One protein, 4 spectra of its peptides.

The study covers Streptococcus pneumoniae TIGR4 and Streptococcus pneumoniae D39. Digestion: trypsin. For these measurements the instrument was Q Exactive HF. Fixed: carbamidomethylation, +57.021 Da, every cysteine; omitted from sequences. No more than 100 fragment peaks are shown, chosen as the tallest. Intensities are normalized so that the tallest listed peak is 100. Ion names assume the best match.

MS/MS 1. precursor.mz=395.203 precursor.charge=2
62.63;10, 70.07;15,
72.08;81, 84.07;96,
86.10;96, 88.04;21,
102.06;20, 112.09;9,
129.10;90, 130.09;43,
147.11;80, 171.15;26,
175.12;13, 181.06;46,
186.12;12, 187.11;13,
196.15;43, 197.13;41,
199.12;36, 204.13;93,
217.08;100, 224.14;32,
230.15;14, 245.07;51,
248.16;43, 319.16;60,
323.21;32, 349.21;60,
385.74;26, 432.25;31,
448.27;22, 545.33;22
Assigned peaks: y1 +K (147.11) | y2 +G (204.13) | y3 +D (319.16) | y4 +L (432.25) | y5 +I (545.33) | b2 +DE (245.07) | y1-H2O (129.10) | y1-NH3 (130.09) | y2-H2O (186.12) | y2-NH3 (187.11) | a1 (88.04) | a2 (217.08) | imm L/I (86.10) | imm E (102.06)
Peptide call: DEILDGK (prob. 0.99)

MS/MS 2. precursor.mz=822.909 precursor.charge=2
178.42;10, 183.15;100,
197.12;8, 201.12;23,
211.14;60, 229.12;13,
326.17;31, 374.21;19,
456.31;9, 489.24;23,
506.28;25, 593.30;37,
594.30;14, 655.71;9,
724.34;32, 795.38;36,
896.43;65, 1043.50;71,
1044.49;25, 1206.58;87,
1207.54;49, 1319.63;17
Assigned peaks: y4 (506.28) | y5 +S (593.30) | y6 +M (724.34) | y7 +A (795.38) | y8 +T (896.43) | y9 +F (1043.50) | y10 +Y (1206.58) | y11 +I (1319.63) | b2 +DL (229.12) | b3 +P (326.17) | y4-NH3 (489.24) | a2 (201.12) | int(LP-CO) (183.15) | int(LP) (211.14) | int(PIY) (374.21)
Peptide call: DLPIYFTAMSPSFR (prob. 0.99)

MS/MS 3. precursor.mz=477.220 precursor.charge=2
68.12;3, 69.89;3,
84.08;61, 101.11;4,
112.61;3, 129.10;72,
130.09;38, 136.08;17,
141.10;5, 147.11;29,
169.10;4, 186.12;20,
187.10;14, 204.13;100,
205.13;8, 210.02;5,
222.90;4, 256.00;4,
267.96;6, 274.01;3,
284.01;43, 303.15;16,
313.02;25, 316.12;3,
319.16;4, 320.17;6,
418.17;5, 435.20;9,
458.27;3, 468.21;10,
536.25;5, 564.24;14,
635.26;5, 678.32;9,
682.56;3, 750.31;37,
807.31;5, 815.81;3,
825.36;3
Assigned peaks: y1 +K (147.11) | y2 +G (204.13) | y3 +D (319.16) | b2 +YR (320.17) | b3 +D (435.20) | b4 +E (564.24) | b6 +AD (750.31) | y2-H2O (186.12) | b2-NH3 (303.15) | b3-NH3 (418.17) | a4 (536.25) | parent-H2O^2 (468.21) | imm K-NH3 (84.08) | imm K (101.11) | imm Y (136.08)
Peptide call: YRDEADGK (prob. 0.99)

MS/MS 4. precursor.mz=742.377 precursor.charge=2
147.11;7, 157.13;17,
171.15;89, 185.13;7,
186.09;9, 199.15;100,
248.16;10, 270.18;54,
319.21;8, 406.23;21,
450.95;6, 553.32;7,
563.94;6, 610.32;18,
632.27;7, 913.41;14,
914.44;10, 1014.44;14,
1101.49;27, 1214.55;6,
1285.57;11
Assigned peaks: y1 +K (147.11) | y2 +T (248.16) | y4 +SA (406.23) | y6 +GF (610.32) | y9 +GDM (913.41) | y10 +T (1014.44) | y11 +S (1101.49) | y12 +L (1214.55) | b2 +VV (199.15) | b3 +A (270.18) | int(AL-CO) (157.13) | int(AL) (185.13)
Peptide call: VVALSTGDMGFSATK (prob. 0.99)

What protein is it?
Serine--tRNA ligase (serS, Q04M63, Streptococcus pneumoniae).

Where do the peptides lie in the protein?
DEILDGK (241-247), DLPIYFTAMSPSFR (248-261), VVALSTGDMGFSATK (318-332), YRDEADGK (367-374).

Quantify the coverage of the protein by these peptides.
44 of 424 residues, which is 10%.